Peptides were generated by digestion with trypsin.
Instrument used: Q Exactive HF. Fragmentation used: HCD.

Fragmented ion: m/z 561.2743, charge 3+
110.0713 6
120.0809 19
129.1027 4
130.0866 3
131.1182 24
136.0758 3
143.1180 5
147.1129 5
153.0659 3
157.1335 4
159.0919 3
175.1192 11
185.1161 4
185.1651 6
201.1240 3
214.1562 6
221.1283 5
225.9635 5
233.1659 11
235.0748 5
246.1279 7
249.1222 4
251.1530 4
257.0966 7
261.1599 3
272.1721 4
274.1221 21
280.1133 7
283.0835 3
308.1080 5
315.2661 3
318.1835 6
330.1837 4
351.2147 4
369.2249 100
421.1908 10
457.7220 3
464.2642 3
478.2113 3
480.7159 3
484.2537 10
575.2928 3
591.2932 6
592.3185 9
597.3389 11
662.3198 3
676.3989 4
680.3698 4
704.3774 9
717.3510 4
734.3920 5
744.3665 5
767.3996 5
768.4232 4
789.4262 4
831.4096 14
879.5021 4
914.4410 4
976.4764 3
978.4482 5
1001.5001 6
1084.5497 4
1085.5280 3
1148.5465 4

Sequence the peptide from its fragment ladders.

The precursor ion (m/z 561.2743, charge 3+) has a neutral mass of 1680.801 Da.

y ladder, starting at 19.018 for water plus a proton, read from the C-terminus:
y1 175.1192: +156.1014 = R
y2 272.1721: +97.0529 = P
y3 369.2249: +97.0528 = P
y4 484.2537: +115.0288 = D
y5 597.3389: +113.0852 = L/I
y6 744.3665: +147.0276 = M(+15.99)
y7 831.4096: +87.0431 = S
y8 978.4482: +147.0386 = M(+15.99)
y10 1148.5465: +170.0983 = possibly A + V, or G + L/I (order not shown)
Going from the last y ion to the whole peptide (MH+): 533.26 = a gap that this step does not resolve

From a start of one proton (1.007), the b ions read from the N-terminal end:
b2 274.1221: +273.1148 = possibly C(+57.02) + L/I, or S + W (order not shown)
b3 421.1908: +147.0687 = F
b5 591.2932: +170.1024 = possibly A + V, or G + L/I (order not shown)
b6 704.3774: +113.0842 = L/I

Joining the ladders at b 421.1908 and y 1148.5465: 113.08 = L/I
Joining the ladders at b 591.2932 and y 1148.5465: 57.02 = G

These steps get as far as <273.1148>FLGLM[Oxidation]SM[Oxidation]LDPPR, leaving the gaps open. I and L are not distinguished.

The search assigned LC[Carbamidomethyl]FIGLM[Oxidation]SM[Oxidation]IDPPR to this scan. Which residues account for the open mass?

Gap 273.1148 -> LC[Carbamidomethyl] (273.115)
Its calculated mass is 1680.804 Da, and the precursor gives 1680.801.

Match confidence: 99%
Peak identities: 175.1192 y(1); 272.1721 y(2); 369.2249 y(3); 185.1161 y(3)^2+; 484.2537 y(4); 597.3389 y(5); 744.3665 y(6); 831.4096 y(7); 978.4482 y(8); 1148.5465 y(10); 274.1221 b(2); 421.1908 b(3); 591.2932 b(5); 704.3774 b(6); 351.2147 y(3)-18; 680.3698 y(6)-64; 914.4410 y(8)-64; 480.7159 y(8)-18^2+; 1084.5497 y(10)-64; 246.1279 a(2); 233.1659 internal-FI-28; 235.0748 internal-M[Oxidation]S; 261.1599 internal-FI; 280.1133 internal-C[Carbamidomethyl]F-28; 308.1080 internal-C[Carbamidomethyl]F; 318.1835 internal-FIG; 478.2113 internal-C[Carbamidomethyl]FIG; 120.0809 imm F